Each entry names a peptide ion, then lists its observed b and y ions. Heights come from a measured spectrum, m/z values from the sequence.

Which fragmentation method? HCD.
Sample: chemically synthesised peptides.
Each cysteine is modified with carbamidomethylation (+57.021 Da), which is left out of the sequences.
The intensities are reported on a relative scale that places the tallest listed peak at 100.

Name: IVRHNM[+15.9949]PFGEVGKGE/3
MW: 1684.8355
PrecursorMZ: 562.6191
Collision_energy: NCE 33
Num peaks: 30
148.0604 13 y1
205.0819 14 y2
213.1598 5 b2
253.6635 3 b4^2+
310.6850 67 b5^2+
333.1768 16 y3
369.2609 9 b3
384.2027 100 b6^2+
390.1983 27 y4
432.7291 9 b7^2+
460.2296 22 y9^2+
489.2667 22 y5
506.2633 7 b8^2+
534.7740 11 b9^2+
599.2953 33 b10^2+
618.3093 8 y6
620.3627 24 b5
648.8295 7 b11^2+
659.2982 2 y12^2+
675.3308 39 y7
677.3403 11 b12^2+
737.3488 6 y13^2+
741.3878 2 b13^2+
767.3981 28 b6
769.8984 1 b14^2+
786.8830 4 y14^2+
822.3992 15 y8
919.4520 27 y9
1066.4874 1 y10
1197.5834 1 b10

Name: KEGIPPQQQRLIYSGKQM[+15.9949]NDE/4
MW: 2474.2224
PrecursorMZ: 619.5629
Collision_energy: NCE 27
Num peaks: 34
148.0604 60 y1
258.1448 12 b2
263.0874 23 y2
263.1552 8 b5^2+
311.6816 7 b6^2+
375.7109 12 b7^2+
377.1303 4 y3
388.2158 26 b10^3+
425.9105 7 b11^3+
428.2504 70 b4
462.6900 6 y8^2+
463.6051 5 b12^3+
525.3031 28 b5
544.2217 6 y9^2+
546.9703 5 b14^3+
581.8200 18 b10^2+
622.3559 9 b6
638.3621 66 b11^2+
683.3337 21 y17^3+
694.9041 100 b12^2+
700.3737 8 b18^3+
735.3563 4 y12^2+
750.4145 7 b7
776.4357 35 b13^2+
776.7303 52 b20^3+
799.3856 10 y13^2+
819.9517 6 b14^2+
837.3407 15 y7
848.4625 8 b15^2+
863.4149 23 y14^2+
924.3727 17 y8
927.4442 4 y15^2+
975.9705 5 y16^2+
1087.4360 9 y9

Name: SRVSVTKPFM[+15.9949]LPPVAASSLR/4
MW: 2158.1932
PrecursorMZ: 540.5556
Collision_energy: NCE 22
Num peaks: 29
175.1190 3 y1
231.6372 3 y4^2+
267.1557 10 y5^2+
288.2030 3 y2
302.6743 12 y6^2+
375.2350 16 y3
383.8744 11 b10^3+
421.5690 17 b11^3+
430.2408 2 b4
449.2613 22 y9^2+
453.9200 71 b12^3+
462.2671 56 y4
486.2709 20 b13^3+
501.7902 2 b9^2+
519.2937 13 b14^3+
533.3042 51 y5
542.9727 22 b15^3+
566.6517 4 b16^3+
575.3079 15 b10^2+
595.6624 3 b17^3+
604.3413 78 y6
630.3569 4 b6
631.8499 100 b11^2+
680.3763 14 b12^2+
703.4097 9 y7
778.4369 67 b14^2+
800.4625 13 y8
813.9554 35 b15^2+
849.4740 4 b16^2+

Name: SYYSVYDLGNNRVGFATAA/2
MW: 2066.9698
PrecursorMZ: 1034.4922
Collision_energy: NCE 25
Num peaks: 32
161.0921 5 y2
251.1026 31 b2
262.1397 17 y3
333.1768 17 y4
414.1660 25 b3
480.2453 4 y5
501.1980 19 b4
537.2667 21 y6
600.2664 24 b5
636.3351 11 y7
763.3297 11 b6
792.4363 6 y8
827.9128 4 y16^2+
868.4073 13 b15^2+
878.3567 20 b7
903.9259 12 b16^2+
906.4792 16 y9
909.4445 11 y17^2+
954.4498 27 b17^2+
989.9683 10 b18^2+
991.4407 16 b8
1020.5221 23 y10
1077.5436 100 y11
1190.6277 32 y12
1305.6545 57 y13
1432.6492 18 b12
1468.7179 68 y14
1531.7175 26 b13
1567.7864 6 y15
1588.7390 4 b14
1654.8184 4 y16
1735.8075 5 b15